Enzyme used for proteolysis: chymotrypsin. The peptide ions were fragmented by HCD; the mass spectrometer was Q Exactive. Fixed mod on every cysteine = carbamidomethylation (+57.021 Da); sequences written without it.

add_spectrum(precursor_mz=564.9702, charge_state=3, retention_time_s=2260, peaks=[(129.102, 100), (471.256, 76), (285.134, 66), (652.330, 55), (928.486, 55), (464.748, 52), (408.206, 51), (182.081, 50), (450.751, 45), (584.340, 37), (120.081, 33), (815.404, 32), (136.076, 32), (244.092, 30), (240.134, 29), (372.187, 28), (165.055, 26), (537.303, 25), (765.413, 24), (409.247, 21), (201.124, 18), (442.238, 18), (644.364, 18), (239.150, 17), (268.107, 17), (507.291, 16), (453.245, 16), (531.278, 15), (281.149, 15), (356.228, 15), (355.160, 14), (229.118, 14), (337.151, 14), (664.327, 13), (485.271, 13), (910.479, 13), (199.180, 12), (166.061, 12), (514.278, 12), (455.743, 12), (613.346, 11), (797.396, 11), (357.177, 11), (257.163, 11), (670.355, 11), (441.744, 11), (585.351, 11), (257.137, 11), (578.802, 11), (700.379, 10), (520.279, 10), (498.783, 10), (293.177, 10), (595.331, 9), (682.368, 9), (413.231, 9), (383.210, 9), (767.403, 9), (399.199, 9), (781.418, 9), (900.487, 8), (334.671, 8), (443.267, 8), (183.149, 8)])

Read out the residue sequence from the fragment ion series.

A precursor at m/z 564.9702 with charge 3+ means a neutral mass of 1691.889 Da.

y ions, from the C-terminus, starting at water plus a proton (19.018):
y1 182.081: +163.063 = Y
y2 281.149: +99.068 = V
y3 409.247: +128.098 = K
y4 537.303: +128.056 = Q
y5 652.330: +115.027 = D
y6 765.413: +113.083 = L/I
MH+ minus the last y ion: 927.48 = a stretch that the mass alone does not identify

b ladder as read from the N-terminus, with a proton (1.007) as the base:
b2 285.134: +284.127 = perhaps F + H (order unknown)
b3 413.231: +128.097 = K
b4 514.278: +101.047 = T
b5 613.346: +99.068 = V
b6 700.379: +87.033 = S
b7 815.404: +115.025 = D
b8 928.486: +113.082 = L/I

Putting the steps together: [284.127 Da]KTVSDLLDQKVY. This is not a full sequence. Leu and Ile weigh the same, so both are written L.

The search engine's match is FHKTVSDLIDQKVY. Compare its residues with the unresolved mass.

284.127: FH, 284.127 by calculation
Calculated mass 1691.888 Da; observed 1691.889 Da.

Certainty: 99%
Peak assignments:
internal DQKV: 471.256
b2+: 285.134
y5+: 652.330
b8+: 928.486
b8++: 464.748
b7++: 408.206
y1+: 182.081
immonium F: 120.081
b7+: 815.404
immonium Y: 136.076
internal DQ: 244.092
internal DQK: 372.187
y4+: 537.303
y6+: 765.413
y3+: 409.247
internal TV: 201.124
y2+: 281.149
internal QKV: 356.228
internal DL: 229.118
internal IDQK: 485.271
b8-H2O+: 910.479
b4+: 514.278
b8-H2O++: 455.743
b5+: 613.346
b7-H2O+: 797.396
internal IDQ: 357.177
internal QK: 257.163
a5+: 585.351
a2+: 257.137
b10++: 578.802
b6+: 700.379
y4-NH3+: 520.279
b5-H2O+: 595.331
b6-H2O+: 682.368
b3+: 413.231
y6++: 383.210
b7-H2O++: 399.199